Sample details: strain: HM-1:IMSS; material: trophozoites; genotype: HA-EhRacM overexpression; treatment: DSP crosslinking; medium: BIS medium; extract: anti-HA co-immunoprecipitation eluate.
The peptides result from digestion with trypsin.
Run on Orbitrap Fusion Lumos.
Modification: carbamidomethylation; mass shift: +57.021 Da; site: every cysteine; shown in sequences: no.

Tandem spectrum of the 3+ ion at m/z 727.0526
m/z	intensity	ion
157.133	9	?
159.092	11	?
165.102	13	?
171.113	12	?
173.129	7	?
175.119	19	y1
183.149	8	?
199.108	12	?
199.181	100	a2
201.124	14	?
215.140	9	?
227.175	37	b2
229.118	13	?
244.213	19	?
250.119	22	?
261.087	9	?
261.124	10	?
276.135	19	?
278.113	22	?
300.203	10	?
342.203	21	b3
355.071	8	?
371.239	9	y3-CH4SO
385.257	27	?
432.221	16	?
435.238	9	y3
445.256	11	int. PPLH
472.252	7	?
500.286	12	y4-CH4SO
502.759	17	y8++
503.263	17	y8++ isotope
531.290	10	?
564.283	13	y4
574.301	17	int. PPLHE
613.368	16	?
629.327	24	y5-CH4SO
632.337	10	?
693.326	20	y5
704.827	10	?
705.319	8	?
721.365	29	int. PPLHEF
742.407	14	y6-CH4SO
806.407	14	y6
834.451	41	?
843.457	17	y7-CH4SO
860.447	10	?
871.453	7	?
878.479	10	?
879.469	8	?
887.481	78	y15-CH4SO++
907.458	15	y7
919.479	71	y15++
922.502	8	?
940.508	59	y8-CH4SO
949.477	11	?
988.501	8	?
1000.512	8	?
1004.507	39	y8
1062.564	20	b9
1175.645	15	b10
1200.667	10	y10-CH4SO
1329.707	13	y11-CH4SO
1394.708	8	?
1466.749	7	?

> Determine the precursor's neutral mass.
2178.136 Da. Working: subtract the proton mass 1.00728 from the m/z, then multiply by 3.

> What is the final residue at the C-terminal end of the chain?
The residue is arginine (R).

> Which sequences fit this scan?
LLDPPLHEFLPTLEELM(+15.99)R
Probability: 0.99

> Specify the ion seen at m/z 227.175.
m/z 227.175 is identified as b2, representing the first 2 residues (LL), charge 1+.

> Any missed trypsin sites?
Count: 0.

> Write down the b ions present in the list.
b2, b3, b9 and b10.

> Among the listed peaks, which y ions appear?
y1, y3, y4, y5, y6, y7, y8 and y15.